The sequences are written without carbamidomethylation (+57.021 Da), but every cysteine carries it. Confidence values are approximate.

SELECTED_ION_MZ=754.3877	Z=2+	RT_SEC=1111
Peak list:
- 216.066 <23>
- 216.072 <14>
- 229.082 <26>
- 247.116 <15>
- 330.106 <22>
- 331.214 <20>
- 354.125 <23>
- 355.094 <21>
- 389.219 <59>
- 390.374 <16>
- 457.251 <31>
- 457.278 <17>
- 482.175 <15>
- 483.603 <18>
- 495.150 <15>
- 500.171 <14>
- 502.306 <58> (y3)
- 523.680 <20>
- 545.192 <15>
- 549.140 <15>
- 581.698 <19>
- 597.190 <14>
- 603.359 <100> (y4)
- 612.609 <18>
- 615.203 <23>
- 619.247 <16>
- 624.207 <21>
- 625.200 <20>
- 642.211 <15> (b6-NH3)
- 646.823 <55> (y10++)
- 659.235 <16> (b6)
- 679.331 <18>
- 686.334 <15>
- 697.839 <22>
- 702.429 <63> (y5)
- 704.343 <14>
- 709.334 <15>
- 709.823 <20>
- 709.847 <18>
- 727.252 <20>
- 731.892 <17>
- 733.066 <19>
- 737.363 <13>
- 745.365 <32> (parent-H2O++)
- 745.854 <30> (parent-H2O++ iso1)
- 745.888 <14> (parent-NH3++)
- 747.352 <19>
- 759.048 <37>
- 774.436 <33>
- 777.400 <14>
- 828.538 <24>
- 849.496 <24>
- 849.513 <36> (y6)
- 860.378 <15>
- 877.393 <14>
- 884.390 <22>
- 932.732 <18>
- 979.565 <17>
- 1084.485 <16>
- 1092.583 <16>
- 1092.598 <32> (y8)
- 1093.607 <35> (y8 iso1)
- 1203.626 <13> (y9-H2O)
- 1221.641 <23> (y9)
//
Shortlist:
  TNAENEFVTIKK[GG] 60%
  TNAENEFVTIK[GG]K 35%
Too few site-determining ions to place the modification firmly.
Protein: Keratin, type II cytoskeletal 1 (KRT1, P04264); Residues: 278-289; Measured neutral mass: 1506.761 Da

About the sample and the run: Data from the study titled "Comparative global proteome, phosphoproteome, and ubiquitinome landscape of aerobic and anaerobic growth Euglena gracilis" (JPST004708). The sample is from Euglena gracilis. Sample conditions: strain: NIES-48; material: cells; treatment: anaerobic (sealed, dark, no shaking, 2 days); medium: nitrogen-free modified Cramer-Myers medium pH 3.5; extract: K-epsilon-GG ubiquitin remnant peptide enrichment; method: timsTOF HT, 60 min gradient, DDA. The protease here was trypsin.